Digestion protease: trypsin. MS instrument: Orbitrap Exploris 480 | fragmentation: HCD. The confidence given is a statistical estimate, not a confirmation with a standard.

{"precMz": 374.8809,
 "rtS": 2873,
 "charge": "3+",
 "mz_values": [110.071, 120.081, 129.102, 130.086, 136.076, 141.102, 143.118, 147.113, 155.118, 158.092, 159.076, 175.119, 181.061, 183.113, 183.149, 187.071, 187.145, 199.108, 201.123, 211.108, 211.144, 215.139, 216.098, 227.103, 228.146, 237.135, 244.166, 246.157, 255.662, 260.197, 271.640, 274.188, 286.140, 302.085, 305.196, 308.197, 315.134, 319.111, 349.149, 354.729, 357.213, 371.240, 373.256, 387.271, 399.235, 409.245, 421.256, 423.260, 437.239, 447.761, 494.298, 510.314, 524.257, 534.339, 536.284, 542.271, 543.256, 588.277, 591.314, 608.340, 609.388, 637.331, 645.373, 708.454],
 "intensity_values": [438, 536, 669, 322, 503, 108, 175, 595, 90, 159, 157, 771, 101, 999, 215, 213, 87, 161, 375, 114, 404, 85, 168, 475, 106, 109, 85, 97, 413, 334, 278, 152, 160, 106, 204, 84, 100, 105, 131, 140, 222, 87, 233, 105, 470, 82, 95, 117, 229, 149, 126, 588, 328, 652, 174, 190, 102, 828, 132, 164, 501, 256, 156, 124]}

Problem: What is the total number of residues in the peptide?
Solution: Peptide length = 10 residues.

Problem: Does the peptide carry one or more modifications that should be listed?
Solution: No, nothing to report.

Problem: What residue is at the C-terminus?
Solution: R, that is, arginine.

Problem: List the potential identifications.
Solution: EVDAVVHVVR (almost certain)

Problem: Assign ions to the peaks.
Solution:
175.119	y1
510.314	y4
609.388	y5
110.071	immonium H
255.662	y4++
201.123	a2
373.256	y3
305.196	y5++
286.140	int. VDA
158.092	y1-NH3
274.188	y2
447.761	y8++
354.729	y6++
708.454	y6
211.108	b2-H2O
Probably co-isolated: KAAAGINAYLK, 3+, precursor 373.89. Ions: y1 147.113, y2 260.197, b5 399.235, y3 423.260, y4 494.298, y5 608.340